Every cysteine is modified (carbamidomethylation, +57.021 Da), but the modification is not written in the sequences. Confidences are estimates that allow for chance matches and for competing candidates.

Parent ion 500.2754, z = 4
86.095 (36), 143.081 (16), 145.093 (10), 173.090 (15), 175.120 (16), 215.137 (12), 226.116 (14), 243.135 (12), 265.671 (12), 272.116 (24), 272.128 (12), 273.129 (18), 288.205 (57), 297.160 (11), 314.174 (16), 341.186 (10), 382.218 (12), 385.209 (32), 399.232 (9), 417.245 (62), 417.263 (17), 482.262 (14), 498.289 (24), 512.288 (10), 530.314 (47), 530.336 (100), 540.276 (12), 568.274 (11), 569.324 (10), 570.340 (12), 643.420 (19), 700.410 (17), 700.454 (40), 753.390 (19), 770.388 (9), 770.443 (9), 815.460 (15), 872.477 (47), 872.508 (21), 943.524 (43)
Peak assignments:
  175.120 y1
  288.205 y2
  417.245 y3
  530.336 y4
  265.671 y4^2
  643.420 y5
  815.460 y7
  872.477 y8
  943.524 y9
  143.081 b2
  272.128 b3
  385.209 b4
  498.289 b5
  569.324 b6
  399.232 y3-H2O
  753.390 b8-NH3
  215.137 int(EL-CO)
  243.135 int(EL)
  314.174 int(AEL)
  86.095 imm. L/I
Candidate sequences: {"AAELIANSLATAGDGLIELR": "secure"}
Matched intensity: 63%
Taxon: Homo sapiens
Measured neutral mass: 1997.072 Da
Residues whose order the peaks leave open: N7-T11, D14-G15

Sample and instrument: The specimen is from Homo sapiens. The sample: strain: induced pluripotent stem cell line 606A1, passage 46; material: cell lysate. Proteins were digested with trypsin. Measured on TripleTOF 5600.